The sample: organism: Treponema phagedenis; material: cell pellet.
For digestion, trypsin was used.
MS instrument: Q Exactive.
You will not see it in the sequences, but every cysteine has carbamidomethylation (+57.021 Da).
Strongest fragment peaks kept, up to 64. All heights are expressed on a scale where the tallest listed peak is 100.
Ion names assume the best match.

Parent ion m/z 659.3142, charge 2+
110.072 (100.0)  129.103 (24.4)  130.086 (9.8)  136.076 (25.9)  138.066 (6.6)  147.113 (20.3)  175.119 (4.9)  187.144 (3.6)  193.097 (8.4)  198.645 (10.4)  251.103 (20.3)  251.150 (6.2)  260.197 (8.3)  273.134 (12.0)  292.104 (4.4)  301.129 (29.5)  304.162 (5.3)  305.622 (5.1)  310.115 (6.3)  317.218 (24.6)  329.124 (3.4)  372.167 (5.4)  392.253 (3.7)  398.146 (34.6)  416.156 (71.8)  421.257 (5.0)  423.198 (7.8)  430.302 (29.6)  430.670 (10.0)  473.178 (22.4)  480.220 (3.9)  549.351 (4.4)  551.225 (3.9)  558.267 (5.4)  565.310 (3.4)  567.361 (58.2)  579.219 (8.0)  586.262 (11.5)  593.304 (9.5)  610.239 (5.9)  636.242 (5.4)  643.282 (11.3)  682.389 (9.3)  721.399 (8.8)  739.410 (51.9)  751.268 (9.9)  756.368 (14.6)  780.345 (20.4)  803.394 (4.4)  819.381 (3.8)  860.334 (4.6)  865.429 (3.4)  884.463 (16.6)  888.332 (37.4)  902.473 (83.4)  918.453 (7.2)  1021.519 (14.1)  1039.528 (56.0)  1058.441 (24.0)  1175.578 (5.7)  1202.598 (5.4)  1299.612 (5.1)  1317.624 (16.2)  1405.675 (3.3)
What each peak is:
y1 +K	147.11
y2 +L	260.20
y3 +G	317.22
y4 +L	430.30
y5 +H	567.36
y6 +N(deam)	682.39
y7 +G	739.41
y8 +Y	902.47
y9 +H	1039.53
y10 +Y	1202.60
b3 +DYH	416.16
b4 +Y	579.22
b5 +G	636.24
b6 +N(deam)	751.27
b7 +H	888.33
b9 +LG	1058.44
b10++ +L	586.26
y1-H2O	129.10
y1-NH3	130.09
b3-H2O	398.15
a2	251.10
a4	551.23
a7	860.33
precursor	1317.62
int HL	251.15
int YH-CO	273.13
int YH	301.13
int GN(deam)H	310.12
int HLGL	421.26
int GN(deam)HL	423.20
int HYGN(deam)	473.18
imm. H	110.07
imm. Y	136.08
Leading candidate: DYHYGN(deam)HLGLK
Estimated probability: 99%
PTMs: deamidation on N6; Intensity explained: 79%; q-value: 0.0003; Source protein: Flagellar filament outer layer protein FlaA (FUT82_03555, A0A0B7GZY4); Precursor neutral mass: 1316.614 Da